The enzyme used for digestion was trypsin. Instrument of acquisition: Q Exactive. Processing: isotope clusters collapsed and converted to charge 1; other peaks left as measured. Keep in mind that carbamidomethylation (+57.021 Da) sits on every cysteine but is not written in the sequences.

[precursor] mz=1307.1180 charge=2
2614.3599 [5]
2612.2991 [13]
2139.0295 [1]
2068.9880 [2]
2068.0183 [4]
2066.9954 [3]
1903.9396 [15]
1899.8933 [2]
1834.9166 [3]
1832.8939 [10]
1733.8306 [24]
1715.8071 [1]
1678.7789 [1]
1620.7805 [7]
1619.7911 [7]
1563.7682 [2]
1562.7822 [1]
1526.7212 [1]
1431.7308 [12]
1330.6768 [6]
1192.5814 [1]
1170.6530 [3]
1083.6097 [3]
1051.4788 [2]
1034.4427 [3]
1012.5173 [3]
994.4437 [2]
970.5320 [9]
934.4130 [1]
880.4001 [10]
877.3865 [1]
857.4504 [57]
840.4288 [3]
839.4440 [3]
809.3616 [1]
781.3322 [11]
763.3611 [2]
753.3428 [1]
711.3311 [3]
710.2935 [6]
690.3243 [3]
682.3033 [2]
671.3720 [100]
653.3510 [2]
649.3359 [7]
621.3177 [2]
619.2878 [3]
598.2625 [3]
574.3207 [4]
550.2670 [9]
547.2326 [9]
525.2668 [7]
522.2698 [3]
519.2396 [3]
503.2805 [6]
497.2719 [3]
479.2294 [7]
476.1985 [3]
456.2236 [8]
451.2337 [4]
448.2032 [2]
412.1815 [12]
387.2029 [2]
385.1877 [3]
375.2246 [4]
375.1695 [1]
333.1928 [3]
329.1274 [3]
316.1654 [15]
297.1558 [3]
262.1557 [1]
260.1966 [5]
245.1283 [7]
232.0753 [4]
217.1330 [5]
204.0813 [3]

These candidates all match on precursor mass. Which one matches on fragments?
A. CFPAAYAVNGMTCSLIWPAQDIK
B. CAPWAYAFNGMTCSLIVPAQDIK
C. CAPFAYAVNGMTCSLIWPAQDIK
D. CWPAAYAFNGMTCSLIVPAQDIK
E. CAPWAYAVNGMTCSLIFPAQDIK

CAPFAYAVNGMTCSLIWPAQDIK, option C.

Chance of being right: 0.99
Ion assignments:
- 204.08: a2
- 217.13: PF-CO internal
- 232.08: b2
- 245.13: PF internal
- 260.20: y2
- 297.16: PAQ internal
- 316.17: APF internal
- 329.13: b3
- 375.22: y3
- 387.20: APFA internal
- 412.18: PAQD internal
- 448.20: a4
- 476.20: b4
- 479.23: PFAY internal
- 503.28: y4
- 519.24: a5
- 525.27: PAQDI internal
- 547.23: b5
- 550.27: PFAYA internal
- 574.32: y5
- 649.34: PFAYAV internal
- 653.35: y6-H2O
- 671.37: y6
- 682.30: a6
- 710.29: b6
- 753.34: a7
- 781.33: b7
- 839.44: y7-H2O
- 840.43: y7-NH3
- 857.45: y7
- 880.40: b8
- 970.53: y8
- 994.44: b9
- 1034.44: b10-NH3
- 1051.48: b10
- 1083.61: y9
- 1170.65: y10
- 1330.68: y11
- 1431.73: y12
- 1562.78: y13
- 1619.79: y14
- 1715.81: y15-H2O
- 1733.83: y15
- 1832.89: y16
- 1903.94: y17
- 2067.00: y18